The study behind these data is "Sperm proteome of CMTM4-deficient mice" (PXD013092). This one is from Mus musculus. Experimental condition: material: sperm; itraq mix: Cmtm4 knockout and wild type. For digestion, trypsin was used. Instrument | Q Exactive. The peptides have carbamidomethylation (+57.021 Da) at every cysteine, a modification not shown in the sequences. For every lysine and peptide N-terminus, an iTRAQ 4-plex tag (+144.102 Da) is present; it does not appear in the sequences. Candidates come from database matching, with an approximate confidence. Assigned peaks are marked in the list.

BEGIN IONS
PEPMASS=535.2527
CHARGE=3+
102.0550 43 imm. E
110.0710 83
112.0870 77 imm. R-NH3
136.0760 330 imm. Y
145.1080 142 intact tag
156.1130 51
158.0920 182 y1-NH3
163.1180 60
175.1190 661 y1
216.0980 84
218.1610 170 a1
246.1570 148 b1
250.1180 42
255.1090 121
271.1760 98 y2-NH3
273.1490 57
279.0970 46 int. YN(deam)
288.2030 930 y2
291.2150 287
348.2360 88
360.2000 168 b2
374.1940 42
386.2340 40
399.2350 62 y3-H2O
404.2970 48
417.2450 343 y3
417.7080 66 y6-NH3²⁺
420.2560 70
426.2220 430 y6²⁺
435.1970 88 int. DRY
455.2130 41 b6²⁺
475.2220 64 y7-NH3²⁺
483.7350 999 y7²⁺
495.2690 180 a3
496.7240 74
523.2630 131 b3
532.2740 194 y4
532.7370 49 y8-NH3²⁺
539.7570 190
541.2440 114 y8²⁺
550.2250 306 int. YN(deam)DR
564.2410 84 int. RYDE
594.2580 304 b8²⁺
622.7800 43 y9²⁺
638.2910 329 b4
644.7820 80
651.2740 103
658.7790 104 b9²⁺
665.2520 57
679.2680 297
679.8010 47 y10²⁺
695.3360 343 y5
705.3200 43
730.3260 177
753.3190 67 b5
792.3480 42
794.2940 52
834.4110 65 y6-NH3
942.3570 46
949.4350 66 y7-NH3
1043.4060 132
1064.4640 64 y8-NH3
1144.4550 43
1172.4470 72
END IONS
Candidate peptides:
* TNYN(deam)DRYDEIR [0.99]
Mods: deamidation on N4
Molecular formula: C65[13C]3H102N19[15N]O25
Share of listed intensity explained: 75%
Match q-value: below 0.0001
From protein: Large ribosomal subunit protein eL8 (Rpl7a, P12970)
Protein positions: 224-234
Protein's organism: Mus musculus
Measured neutral mass: 1602.736 Da
Order not shown by the fragments: none